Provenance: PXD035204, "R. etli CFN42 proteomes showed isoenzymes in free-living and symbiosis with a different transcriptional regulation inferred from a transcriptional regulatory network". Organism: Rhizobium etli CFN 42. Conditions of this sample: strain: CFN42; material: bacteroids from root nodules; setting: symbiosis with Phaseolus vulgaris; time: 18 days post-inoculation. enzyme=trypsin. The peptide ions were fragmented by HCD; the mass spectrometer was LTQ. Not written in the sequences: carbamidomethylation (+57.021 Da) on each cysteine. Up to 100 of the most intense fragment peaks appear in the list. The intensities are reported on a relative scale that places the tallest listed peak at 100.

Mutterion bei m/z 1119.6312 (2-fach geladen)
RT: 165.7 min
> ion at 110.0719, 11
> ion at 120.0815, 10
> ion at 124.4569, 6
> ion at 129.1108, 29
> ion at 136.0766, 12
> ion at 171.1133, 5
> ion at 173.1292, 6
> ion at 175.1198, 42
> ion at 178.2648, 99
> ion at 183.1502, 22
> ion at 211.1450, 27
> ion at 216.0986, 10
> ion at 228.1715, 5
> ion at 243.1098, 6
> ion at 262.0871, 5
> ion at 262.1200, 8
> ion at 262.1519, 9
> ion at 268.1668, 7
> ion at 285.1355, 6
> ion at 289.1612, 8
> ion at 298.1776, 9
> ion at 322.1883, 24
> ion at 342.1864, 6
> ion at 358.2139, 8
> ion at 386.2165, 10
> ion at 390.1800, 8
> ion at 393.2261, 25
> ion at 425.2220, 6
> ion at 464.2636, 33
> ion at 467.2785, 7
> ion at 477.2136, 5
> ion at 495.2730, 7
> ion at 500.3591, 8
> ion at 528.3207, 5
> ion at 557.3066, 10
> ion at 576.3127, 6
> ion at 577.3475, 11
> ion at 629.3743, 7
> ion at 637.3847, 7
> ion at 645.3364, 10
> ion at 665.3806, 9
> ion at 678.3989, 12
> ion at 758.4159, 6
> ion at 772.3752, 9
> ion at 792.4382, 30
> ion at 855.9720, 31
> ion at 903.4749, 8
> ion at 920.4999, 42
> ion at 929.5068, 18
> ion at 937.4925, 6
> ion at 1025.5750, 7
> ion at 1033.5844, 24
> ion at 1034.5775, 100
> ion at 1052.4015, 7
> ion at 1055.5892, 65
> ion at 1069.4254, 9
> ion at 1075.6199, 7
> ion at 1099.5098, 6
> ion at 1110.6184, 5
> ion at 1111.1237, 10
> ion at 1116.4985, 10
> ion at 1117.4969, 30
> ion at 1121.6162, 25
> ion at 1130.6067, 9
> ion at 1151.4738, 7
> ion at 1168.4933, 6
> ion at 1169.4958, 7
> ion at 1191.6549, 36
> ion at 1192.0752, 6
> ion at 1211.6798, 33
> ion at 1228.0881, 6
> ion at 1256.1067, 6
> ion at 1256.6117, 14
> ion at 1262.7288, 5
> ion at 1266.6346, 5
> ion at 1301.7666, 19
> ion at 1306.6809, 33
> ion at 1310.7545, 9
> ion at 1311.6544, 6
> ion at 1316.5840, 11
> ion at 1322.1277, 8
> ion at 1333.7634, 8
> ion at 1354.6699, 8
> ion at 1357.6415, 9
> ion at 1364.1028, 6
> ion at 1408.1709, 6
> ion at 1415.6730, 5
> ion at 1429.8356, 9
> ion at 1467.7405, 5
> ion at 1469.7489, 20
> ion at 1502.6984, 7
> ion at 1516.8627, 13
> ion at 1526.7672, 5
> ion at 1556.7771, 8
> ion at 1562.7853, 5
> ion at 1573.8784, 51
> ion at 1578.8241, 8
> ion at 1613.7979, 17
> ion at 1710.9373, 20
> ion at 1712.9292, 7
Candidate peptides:
1. AVPLFHGSQGCTSLALVLLVR (near certain, 99%)
Modifications: only the fixed ones | Source protein: Nitrogenase iron-molybdenum cofactor biosynthesis protein NifN (RHE_PD00198, Q8KL97) | Protein positions: 34-54 | Taxon: Rhizobium etli | Residues the ladder does not order: A1-V2, G10-V17, L18-V20
Peaks accounted for:
- 110.0719: imm H
- 120.0815: imm F
- 171.1133: b2+
- 175.1198: y1+
- 268.1668: b3+
- 358.2139: int(PLF)
- 495.2730: int(PLFH)
- 500.3591: y4+
- 528.3207: b5+
- 637.3847: a6+
- 665.3806: b6+
- 855.9720: y16++
- 920.4999: y17-H2O++
- 929.5068: y17++
- 937.4925: b9+
- 1025.5750: y19-H2O++
- 1034.5775: y19++
- 1110.6184: precursor-H2O++
- 1111.1237: precursor-NH3++
- 1301.7666: y12+
- 1429.8356: y13+
- 1516.8627: y14+
- 1573.8784: y15+
- 1710.9373: y16+